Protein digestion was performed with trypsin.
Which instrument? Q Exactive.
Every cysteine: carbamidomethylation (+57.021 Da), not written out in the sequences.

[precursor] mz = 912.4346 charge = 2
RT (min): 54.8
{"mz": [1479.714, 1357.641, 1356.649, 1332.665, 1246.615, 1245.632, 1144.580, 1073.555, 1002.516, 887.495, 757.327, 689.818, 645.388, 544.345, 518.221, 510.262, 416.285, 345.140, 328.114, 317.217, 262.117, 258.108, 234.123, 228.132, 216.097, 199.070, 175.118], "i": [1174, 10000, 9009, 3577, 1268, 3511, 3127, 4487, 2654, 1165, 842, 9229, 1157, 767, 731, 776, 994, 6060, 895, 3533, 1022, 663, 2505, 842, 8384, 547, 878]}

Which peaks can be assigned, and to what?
[(199.07, "b2-NH3"), (216.10, "b2"), (228.13, "int(QV)"), (258.11, "int(QE)"), (317.22, "y3"), (328.11, "b3-NH3"), (345.14, "b3"), (416.29, "y4"), (544.35, "y5"), (645.39, "y6"), (887.50, "y8"), (1002.52, "y9"), (1073.56, "y10"), (1144.58, "y11"), (1245.63, "y12"), (1332.67, "y13")]

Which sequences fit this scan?
SQEFSTAADNQTQVGIK
Assignment confidence: 0.90
Alternative assignments: none in contention